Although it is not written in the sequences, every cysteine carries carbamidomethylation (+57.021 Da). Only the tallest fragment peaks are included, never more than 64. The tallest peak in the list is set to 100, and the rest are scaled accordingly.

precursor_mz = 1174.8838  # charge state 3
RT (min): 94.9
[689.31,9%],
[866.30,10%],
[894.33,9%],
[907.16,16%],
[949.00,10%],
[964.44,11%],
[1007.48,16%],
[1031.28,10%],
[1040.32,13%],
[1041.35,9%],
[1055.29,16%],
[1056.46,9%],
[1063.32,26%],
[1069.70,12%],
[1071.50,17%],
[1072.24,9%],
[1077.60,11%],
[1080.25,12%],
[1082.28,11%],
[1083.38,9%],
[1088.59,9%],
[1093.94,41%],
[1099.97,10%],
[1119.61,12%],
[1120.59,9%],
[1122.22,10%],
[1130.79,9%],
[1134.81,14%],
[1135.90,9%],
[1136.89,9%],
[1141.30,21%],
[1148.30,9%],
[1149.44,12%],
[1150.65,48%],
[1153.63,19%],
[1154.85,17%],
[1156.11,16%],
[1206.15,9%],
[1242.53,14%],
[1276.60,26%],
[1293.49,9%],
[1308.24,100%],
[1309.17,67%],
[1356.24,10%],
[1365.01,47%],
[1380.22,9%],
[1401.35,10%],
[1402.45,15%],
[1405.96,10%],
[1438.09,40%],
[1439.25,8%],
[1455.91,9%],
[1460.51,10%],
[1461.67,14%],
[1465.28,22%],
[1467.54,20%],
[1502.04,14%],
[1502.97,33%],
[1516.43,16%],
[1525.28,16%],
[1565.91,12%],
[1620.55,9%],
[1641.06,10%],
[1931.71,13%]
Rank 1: IEFEQFLPMM(ox)QAISNNKDQGGYEDFVEGLR with an M+1 precursor [25%]
Explained peaks: 964.44 [y8]; 1093.94 [y28+++]; 1141.30 [b19++]; 1308.24 [y23++]; 1365.01 [y24++]; 1438.09 [y25++]; 1467.54 [y13-NH3]

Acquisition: Protein cleavage by trypsin. The method of fragmentation was CID. MS2 resolution: low (0.5 m/z tolerance).